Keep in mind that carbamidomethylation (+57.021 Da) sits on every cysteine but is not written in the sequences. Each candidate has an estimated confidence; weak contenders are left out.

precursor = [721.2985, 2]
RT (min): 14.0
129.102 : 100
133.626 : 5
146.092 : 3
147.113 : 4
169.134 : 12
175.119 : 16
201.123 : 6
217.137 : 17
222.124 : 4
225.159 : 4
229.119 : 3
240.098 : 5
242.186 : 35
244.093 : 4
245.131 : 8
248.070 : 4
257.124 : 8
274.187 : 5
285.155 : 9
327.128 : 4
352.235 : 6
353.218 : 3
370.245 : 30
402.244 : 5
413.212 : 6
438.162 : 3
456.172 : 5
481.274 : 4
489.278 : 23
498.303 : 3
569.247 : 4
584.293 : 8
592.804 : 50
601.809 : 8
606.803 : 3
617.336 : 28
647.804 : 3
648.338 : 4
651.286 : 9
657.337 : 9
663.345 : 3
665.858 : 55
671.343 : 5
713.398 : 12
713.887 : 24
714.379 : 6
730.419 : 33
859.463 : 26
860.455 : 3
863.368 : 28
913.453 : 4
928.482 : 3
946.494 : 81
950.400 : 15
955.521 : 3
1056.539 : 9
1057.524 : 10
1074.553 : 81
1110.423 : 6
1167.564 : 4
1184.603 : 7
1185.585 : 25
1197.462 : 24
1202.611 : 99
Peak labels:
* 175.119 = y1
* 651.286 = y5
* 863.368 = y7
* 950.400 = y8
* 1110.423 = y9
* 1197.462 = y10
* 245.131 = b2
* 217.137 = a2
Call: IMSCSPDTQCSR, probability 0.90
Molecular formula: C54H92N18O22S3
Error: +2.0 ppm
Bonds covered: 6 of 11
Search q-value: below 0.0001
Protein: (E3-independent) E2 ubiquitin-conjugating enzyme (UBE2O, Q9C0C9)

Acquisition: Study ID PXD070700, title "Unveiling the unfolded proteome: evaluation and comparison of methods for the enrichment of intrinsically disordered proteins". The sample analysed here came from Homo sapiens. Conditions of this sample: strain: MDA-MB-231; material: cells; health: breast adenocarcinoma; medium: DMEM with 10% fetal bovine serum. The protease used was trypsin. The instrument was Orbitrap Exploris 240, and the fragmentation method was HCD.